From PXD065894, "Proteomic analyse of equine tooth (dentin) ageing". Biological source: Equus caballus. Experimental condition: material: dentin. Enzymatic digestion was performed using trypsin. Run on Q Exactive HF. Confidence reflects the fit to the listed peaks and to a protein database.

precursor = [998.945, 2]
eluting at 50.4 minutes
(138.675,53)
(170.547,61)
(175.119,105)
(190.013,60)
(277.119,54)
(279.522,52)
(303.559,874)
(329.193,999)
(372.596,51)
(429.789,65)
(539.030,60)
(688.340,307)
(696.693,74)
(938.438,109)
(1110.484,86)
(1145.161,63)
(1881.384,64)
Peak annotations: y1 175.119; y3 329.193; y6 688.340; y8 938.438; y10 1110.484; internal FE 277.119
Plausible peptides: {"ISFETGDHGDSYPFDGPR": "probable"}
Share of listed intensity explained: 53%; Cleavages seen: 5 of 17; Source protein: Matrix metallopeptidase 20 (MMP20, F7BFH0); Taxon: Equus caballus; Termini: one end was not made by the enzyme; Order not shown by the fragments: I1-H8, G9-D10, S11-Y12, P13-D15, G16-P17